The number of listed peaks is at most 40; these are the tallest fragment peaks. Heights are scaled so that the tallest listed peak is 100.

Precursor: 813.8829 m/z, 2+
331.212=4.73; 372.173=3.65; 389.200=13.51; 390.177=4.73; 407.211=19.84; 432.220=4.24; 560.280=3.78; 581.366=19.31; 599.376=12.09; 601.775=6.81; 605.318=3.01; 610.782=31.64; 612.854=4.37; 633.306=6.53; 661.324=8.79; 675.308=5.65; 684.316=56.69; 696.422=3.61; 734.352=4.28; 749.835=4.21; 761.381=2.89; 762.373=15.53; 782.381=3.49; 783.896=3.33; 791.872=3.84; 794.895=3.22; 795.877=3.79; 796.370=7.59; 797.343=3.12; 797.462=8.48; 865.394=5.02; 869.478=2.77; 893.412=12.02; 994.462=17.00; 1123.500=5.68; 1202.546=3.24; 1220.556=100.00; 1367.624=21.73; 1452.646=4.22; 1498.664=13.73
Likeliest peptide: KMFPETMTTQQER
Match confidence: high
Calculated mass: 1625.7542 Da; Bond coverage: 11 of 12
Peak identities: b3-H2O (389.200), b3 (407.211), y3 (432.220), y4 (560.280), y10-H2O 2+ (601.775), y10 2+ (610.782), b5 (633.306), y5 (661.324), y11-H2O 2+ (675.308), y11 2+ (684.316), b6 (734.352), y12 2+ (749.835), y6 (762.373), b7 (865.394), y7 (893.412), y8 (994.462), y9 (1123.500), y10-H2O (1202.546), y10 (1220.556), y11 (1367.624), b12 (1452.646), y12 (1498.664)

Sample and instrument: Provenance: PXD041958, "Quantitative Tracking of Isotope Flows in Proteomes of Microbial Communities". The study develops a proteomic stable isotope probing method that identifies and quantifies 15N incorporation into thousands of proteins from microbial community samples. It was validated with acid mine drainage biofilm standards of known 15N enrichment and then used to follow 15N flow from established into regrowing biofilms over time. These runs are repeat injections of one dynamic SIP sample at the first time point. Conditions of this sample: organism: acid mine drainage microbial community; material: biofilm; time: time point 0; setting: laboratory bioreactor, 40 °C, aerobic. The peptides come from proteins digested with trypsin. Acquired on LTQ Orbitrap Velos with CID.